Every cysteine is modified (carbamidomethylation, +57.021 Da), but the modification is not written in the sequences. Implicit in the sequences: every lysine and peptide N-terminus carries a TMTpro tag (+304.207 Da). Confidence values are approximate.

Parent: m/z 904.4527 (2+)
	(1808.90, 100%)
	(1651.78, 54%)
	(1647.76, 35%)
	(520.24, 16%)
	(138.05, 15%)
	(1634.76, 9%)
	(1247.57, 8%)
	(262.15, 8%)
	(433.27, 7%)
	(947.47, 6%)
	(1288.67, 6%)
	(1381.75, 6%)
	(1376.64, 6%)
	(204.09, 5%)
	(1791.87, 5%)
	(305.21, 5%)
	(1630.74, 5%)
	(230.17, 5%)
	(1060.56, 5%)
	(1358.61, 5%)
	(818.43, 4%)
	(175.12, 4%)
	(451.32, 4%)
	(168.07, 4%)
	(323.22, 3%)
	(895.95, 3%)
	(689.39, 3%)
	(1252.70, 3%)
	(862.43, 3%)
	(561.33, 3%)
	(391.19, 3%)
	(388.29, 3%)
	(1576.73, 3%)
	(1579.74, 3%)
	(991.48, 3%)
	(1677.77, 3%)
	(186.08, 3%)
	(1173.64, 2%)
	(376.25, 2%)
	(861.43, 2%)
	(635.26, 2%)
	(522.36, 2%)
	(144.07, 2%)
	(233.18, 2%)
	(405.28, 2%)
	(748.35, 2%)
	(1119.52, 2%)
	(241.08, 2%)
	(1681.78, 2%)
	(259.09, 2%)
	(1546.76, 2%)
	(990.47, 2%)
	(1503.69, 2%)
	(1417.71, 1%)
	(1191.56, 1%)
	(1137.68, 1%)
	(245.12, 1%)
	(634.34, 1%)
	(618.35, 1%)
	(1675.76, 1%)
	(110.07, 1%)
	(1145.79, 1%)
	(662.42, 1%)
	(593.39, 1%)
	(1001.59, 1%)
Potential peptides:
- QQGAEELLDEESR (firm, 99%)
Formula: C68[13C]7H123N19[15N]2O30; Monoisotopic mass: 1806.8920 Da; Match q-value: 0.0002; Measured neutral mass: 1806.891 Da; Stretches of unproven order: none
Ions assigned:
175.12: y1+
262.15: y2+
391.19: y3+
520.24: y4+
635.26: y5+
748.35: y6+
861.43: y7+
990.47: y8+
1119.52: y9+
1247.57: y11+
433.27: b1+
561.33: b2+
618.35: b3+
689.39: b4+
818.43: b5+
947.47: b6+
1060.56: b7+
1173.64: b8+
1288.67: b9+
1417.71: b10+
1546.76: b11+
245.12: y2-NH3+
1358.61: y12-NH3+
405.28: a1+
305.21: cleaved tag

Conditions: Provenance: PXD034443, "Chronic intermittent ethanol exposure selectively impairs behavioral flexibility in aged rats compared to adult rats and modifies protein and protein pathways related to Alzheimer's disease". The biological source of the sample is Rattus norvegicus. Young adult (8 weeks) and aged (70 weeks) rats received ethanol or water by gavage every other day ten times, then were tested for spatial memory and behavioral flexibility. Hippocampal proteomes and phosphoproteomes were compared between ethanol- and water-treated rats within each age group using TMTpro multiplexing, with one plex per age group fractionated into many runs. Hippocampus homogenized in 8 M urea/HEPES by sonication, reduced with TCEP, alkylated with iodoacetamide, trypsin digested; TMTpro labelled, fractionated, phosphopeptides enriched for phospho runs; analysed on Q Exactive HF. Experimental condition: material: hippocampus; time: young adult (8 weeks old at start); tmt mix: ethanol gavage and water gavage rats; fraction: 24. Digested with trypsin. The instrument in this experiment was Q Exactive HF.